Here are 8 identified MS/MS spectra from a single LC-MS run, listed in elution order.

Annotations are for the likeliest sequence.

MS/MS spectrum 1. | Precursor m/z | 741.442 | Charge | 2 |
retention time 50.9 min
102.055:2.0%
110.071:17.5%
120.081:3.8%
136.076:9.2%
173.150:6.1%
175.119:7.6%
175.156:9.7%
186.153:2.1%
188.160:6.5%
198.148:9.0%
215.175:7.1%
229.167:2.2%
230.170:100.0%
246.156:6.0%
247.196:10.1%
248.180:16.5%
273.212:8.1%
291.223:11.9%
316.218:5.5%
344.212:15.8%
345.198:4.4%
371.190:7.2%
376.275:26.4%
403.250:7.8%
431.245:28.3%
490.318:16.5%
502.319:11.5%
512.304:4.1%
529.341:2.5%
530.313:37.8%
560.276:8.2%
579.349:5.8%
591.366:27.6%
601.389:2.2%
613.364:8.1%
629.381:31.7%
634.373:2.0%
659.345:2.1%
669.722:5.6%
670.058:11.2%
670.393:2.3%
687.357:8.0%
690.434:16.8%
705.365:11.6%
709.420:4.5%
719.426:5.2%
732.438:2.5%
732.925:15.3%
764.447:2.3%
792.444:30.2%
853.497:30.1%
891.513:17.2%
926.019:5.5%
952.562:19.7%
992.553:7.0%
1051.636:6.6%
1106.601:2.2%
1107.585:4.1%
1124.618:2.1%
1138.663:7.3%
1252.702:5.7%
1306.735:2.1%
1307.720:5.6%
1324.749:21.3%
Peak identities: y(1) 376.275, y(2) 490.318, y(3) 591.366, y(4) 690.434, y(5) 853.497, y(6) 952.562, y(7) 1051.636, y(8) 1138.663, b(1) 344.212, b(2) 431.245, b(3) 530.313, b(4) 629.381, b(5) 792.444, b(6) 891.513, b(7) 992.553, b(8) 1106.601, b(3)-18 512.304, a(1) 316.218, a(2) 403.250, a(3) 502.319, a(4) 601.389, a(5) 764.447, precursor-18^2 732.438, precursor-17^2 732.925, Imm-Y 136.076, tag ion 230.170
Interpretation: (+229.16)-NSVVYVTNK(+229.16) (0.99)
Elemental formula: C61[13C]8H114N14[15N]2O19
Source protein: Uncharacterized protein (PF3D7_1328300, Q8IE43)
Position in protein: 257-265
Species: Plasmodium falciparum
Order not fixed by the main ion series: none

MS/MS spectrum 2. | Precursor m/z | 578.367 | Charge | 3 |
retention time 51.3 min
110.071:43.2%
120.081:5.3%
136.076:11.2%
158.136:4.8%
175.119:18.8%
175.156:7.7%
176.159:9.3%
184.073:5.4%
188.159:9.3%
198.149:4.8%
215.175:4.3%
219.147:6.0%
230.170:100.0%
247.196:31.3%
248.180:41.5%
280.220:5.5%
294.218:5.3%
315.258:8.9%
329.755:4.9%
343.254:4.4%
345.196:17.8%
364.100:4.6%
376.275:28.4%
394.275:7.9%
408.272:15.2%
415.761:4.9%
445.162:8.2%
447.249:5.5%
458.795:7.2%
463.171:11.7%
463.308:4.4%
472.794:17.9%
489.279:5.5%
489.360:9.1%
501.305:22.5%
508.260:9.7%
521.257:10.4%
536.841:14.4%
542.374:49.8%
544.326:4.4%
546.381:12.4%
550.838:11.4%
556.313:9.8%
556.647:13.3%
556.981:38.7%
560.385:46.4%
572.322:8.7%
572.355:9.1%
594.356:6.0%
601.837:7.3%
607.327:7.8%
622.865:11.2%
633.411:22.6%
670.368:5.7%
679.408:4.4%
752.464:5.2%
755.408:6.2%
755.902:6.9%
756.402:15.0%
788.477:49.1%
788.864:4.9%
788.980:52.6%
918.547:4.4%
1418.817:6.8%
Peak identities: y(1) 376.275, y(2) 489.360, y(3) 546.381, y(4) 633.411, y(7) 918.547, b(1)^2 294.218, b(3)^2 408.272, b(4)^2 472.794, b(5)^2 501.305, b(6)^2 550.838, b(7)^2 594.356, b(8)^2 622.865, b(9)^2 679.408, precursor-18^3 572.355, tag ion 230.170
Interpretation: (+229.16)-K(+229.16)VEEGVSGLK(+229.16) (0.99)
Elemental formula: C69[13C]12H140N15[15N]3O22
Source protein: Circumsporozoite protein (LSA-3, Q9U0P0)
Position in protein: 1599-1608
Species: Plasmodium falciparum
Order not fixed by the main ion series: V2-E3

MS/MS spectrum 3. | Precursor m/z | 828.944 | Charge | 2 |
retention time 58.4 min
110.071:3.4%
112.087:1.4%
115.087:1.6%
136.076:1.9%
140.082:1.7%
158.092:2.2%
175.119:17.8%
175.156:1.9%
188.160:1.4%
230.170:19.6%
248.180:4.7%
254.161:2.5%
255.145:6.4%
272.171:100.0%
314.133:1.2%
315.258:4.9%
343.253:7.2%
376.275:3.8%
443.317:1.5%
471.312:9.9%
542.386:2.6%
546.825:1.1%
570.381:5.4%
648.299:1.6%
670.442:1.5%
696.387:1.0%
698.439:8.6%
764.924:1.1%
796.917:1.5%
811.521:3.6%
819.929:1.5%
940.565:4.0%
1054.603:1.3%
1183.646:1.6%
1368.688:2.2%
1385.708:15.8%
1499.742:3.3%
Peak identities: y(1) 175.119, y(2) 272.171, b(1) 343.253, b(2) 471.312, b(3) 570.381, b(4) 698.439, b(5) 811.521, b(6) 940.565, b(7) 1054.603, b(8) 1183.646, b(10) 1385.708, y(1)-17 158.092, y(2)-18 254.161, y(2)-17 255.145, b(10)-17 1368.688, a(1) 315.258, a(2) 443.317, a(3) 542.386, a(4) 670.442, precursor-18^2 819.929, Imm-R-17 112.087, tag ion 230.170
Interpretation: (+229.16)-IQVQLENESDPR (0.99)
Elemental formula: C67[13C]4H118N19[15N]O25
Source protein: MMS19-like protein, putative (PF3D7_0505000, C0H4C6)
Position in protein: 442-453
Species: Plasmodium falciparum
Order not fixed by the main ion series: S9-D10

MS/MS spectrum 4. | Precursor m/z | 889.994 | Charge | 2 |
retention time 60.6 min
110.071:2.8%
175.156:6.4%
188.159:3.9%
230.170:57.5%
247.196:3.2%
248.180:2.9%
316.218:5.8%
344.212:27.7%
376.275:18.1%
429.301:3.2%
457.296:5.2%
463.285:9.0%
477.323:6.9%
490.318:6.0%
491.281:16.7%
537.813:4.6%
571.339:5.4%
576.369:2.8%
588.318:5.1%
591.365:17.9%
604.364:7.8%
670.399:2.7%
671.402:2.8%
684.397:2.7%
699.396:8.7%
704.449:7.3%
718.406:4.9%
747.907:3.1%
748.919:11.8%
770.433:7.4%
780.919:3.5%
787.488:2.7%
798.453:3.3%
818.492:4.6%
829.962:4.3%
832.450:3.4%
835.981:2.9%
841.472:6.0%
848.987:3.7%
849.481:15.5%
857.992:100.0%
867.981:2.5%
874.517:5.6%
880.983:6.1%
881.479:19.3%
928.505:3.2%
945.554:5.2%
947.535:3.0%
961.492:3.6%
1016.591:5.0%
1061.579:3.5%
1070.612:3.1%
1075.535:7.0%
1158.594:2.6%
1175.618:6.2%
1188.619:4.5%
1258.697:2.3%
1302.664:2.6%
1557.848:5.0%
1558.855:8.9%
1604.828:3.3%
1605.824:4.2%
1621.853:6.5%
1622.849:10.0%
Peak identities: y(1) 376.275, y(2) 477.323, y(3) 591.365, y(4) 704.449, y(5) 818.492, y(6) 947.535, y(7) 1061.579, y(8) 1175.618, y(8)^2 588.318, b(1) 344.212, b(2) 491.281, b(3) 604.364, b(4) 718.406, b(5) 832.450, b(6) 961.492, b(7) 1075.535, b(8) 1188.619, b(9) 1302.664, y(8)-17 1158.594, a(1) 316.218, a(2) 463.285, a(3) 576.369, precursor-18^2 880.983, precursor-17^2 881.479, tag ion 230.170
Interpretation: (+229.16)-NFINNENINTK(+229.16) (0.99)
Elemental formula: C72[13C]8H129N19[15N]2O24
Source protein: ubiquitinyl hydrolase 1 (PF3D7_1408700, Q8IM09)
Position in protein: 6139-6149
Species: Plasmodium falciparum
Order not fixed by the main ion series: none

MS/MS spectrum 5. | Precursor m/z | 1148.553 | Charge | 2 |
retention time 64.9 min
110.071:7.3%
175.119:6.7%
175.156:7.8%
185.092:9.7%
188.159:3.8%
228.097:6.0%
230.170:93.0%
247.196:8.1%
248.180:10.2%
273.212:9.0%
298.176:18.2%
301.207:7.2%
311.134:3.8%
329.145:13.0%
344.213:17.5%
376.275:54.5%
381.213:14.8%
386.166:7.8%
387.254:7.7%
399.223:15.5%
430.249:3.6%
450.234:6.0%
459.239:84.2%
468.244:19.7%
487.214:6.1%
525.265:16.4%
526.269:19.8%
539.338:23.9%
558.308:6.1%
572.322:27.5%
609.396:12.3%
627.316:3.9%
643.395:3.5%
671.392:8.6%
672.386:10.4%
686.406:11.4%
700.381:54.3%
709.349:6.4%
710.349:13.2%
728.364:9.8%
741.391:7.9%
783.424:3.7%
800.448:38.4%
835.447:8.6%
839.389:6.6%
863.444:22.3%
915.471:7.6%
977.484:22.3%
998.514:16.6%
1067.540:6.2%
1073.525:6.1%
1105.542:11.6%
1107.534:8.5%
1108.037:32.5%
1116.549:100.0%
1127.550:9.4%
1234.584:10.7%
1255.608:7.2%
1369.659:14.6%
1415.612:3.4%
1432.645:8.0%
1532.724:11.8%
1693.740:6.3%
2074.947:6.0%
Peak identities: y(1) 376.275, y(2) 539.338, y(3) 686.406, y(4) 800.448, y(5) 915.471, b(1) 344.213, b(2) 459.239, b(3) 572.322, b(4) 700.381, b(5) 863.444, b(6) 977.484, b(7) 1105.542, b(8) 1234.584, y(4)-17 783.424, y(6)-64 998.514, y(7)-64 1127.550, y(8)-64 1255.608, y(9)-64 1369.659, y(10)-64 1532.724, b(10)-64 1432.645, a(4) 672.386, a(5) 835.447, precursor-64^2 1116.549, tag ion 230.170
Interpretation: (+229.16)-NDLQYNQEM(+15.99)DNFYK(+229.16) (0.99)
Elemental formula: C95[13C]8H152N22[15N]2O33S
Source protein: Uncharacterized protein (PF3D7_1356100, Q8IDE1)
Position in protein: 823-836
Species: Plasmodium falciparum
Order not fixed by the main ion series: none

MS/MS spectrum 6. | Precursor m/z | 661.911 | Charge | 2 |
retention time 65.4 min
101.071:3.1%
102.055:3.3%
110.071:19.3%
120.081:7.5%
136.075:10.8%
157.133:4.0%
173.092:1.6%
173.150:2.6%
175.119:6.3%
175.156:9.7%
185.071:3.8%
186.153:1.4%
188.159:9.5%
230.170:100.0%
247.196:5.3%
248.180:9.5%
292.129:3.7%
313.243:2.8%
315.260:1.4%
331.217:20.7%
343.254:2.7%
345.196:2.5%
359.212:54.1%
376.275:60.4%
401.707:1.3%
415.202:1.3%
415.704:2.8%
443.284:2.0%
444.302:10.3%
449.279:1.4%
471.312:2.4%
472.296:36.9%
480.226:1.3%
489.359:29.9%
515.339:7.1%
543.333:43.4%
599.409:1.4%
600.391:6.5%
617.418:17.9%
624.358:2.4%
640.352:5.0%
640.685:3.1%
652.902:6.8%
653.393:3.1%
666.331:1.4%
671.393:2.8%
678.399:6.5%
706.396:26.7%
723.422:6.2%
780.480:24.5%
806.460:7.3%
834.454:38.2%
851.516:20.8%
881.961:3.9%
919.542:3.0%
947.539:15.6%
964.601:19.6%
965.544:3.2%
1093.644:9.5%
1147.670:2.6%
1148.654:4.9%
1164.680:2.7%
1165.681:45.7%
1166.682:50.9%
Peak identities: y(1) 376.275, y(2) 489.359, y(3) 617.418, y(4) 780.480, y(5) 851.516, y(6) 964.601, b(1) 359.212, b(2) 472.296, b(3) 543.333, b(4) 706.396, b(5) 834.454, b(6) 947.539, y(3)-18 599.409, y(3)-17 600.391, a(1) 331.217, a(2) 444.302, a(3) 515.339, a(4) 678.399, a(5) 806.460, a(6) 919.542, precursor-18^2 652.902, precursor-17^2 653.393, internal YQ 292.129, Imm-Q 101.071, Imm-E 102.055, Imm-Y 136.075, tag ion 230.170
Interpretation: (+229.16)-ELAYQIK(+229.16) (0.95)
Elemental formula: C56[13C]8H105N11[15N]2O16
Source protein: RNA helicase (A7U5W6)
Position in protein: 154-160
Species: Plasmodium falciparum
Order not fixed by the main ion series: none

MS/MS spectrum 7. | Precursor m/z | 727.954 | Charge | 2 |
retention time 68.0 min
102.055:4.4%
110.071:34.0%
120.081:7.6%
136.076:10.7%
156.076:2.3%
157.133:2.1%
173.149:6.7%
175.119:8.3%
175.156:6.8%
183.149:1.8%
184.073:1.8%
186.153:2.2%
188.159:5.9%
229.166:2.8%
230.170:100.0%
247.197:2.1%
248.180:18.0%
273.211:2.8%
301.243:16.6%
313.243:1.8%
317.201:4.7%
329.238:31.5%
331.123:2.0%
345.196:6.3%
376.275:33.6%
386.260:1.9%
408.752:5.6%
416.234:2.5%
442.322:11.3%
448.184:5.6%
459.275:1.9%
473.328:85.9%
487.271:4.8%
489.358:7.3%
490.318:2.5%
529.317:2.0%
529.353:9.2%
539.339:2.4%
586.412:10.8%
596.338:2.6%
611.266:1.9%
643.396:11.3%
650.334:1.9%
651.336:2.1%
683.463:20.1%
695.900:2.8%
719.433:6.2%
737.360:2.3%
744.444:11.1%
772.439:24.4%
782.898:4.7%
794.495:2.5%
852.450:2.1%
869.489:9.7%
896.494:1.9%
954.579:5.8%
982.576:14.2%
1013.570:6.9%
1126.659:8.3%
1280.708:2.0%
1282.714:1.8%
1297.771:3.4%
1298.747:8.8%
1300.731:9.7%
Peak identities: y(1) 376.275, y(2) 473.328, y(3) 586.412, y(4) 683.463, y(8) 1126.659, b(1) 329.238, b(2) 442.322, b(3) 529.353, b(4) 643.396, b(5) 772.439, b(6) 869.489, b(7) 982.576, y(5)-18 794.495, a(1) 301.243, a(5) 744.444, a(7) 954.579, precursor-17^2 719.433, internal SNE 331.123, Imm-E 102.055, tag ion 230.170
Interpretation: (+229.16)-VLSNEPIPK(+229.16) (0.99)
Elemental formula: C61[13C]8H117N13[15N]2O18
Source protein: AATF leucine zipper-containing domain-containing protein (PF3D7_1202700, Q8I618)
Position in protein: 367-375
Species: Plasmodium falciparum
Order not fixed by the main ion series: none

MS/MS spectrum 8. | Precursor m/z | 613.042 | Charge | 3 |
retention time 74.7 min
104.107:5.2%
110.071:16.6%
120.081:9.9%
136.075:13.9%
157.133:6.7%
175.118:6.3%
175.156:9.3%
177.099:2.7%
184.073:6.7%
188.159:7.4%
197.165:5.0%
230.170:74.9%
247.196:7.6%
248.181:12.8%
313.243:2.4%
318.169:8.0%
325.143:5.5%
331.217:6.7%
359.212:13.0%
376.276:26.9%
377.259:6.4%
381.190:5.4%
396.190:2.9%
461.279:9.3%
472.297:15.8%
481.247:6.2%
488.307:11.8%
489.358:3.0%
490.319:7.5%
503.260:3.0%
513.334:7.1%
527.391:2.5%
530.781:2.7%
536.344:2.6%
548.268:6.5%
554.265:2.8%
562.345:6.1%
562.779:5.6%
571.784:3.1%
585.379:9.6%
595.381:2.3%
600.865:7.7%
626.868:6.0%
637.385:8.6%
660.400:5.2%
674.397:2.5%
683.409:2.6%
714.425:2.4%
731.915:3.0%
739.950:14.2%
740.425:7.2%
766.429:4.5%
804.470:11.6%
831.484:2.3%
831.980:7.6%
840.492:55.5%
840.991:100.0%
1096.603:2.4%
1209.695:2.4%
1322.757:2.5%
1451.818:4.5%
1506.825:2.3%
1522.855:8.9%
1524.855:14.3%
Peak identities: y(1) 376.276, y(2) 490.319, y(3) 637.385, y(4) 766.429, y(5)^2 562.345, y(6)^2 626.868, y(7)^2 683.409, y(8)^2 739.950, b(1) 359.212, b(2) 472.297, b(3) 585.379, b(4) 714.425, b(5)^2 536.344, b(6)^2 600.865, b(7)^2 674.397, a(1) 331.217, Imm-F 120.081, tag ion 230.170
Interpretation: (+229.16)-ELIEK(+229.16)EFNK(+229.16) (0.99)
Elemental formula: C76[13C]12H144N15[15N]3O23
Source protein: Erythrocyte membrane protein pfemp3 (PF3D7_1133200, Q8II32)
Position in protein: 1346-1354
Species: Plasmodium falciparum
Order not fixed by the main ion series: none

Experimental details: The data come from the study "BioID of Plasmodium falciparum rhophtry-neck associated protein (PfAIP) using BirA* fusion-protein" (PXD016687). The biological material was derived from Plasmodium falciparum. Recorded for this sample: material: schizont-infected erythrocytes; genotype: PfAIP-2xFKBP-GFP with mCherry-FRB-BirA* ligase; extract: streptavidin enrichment of biotinylated proteins; method: TMT labelling, nanoLC-MS/MS Q Exactive Plus, positive DDA; mixed samples: rapalog-treated and untreated. Peptides were produced with trypsin as the protease.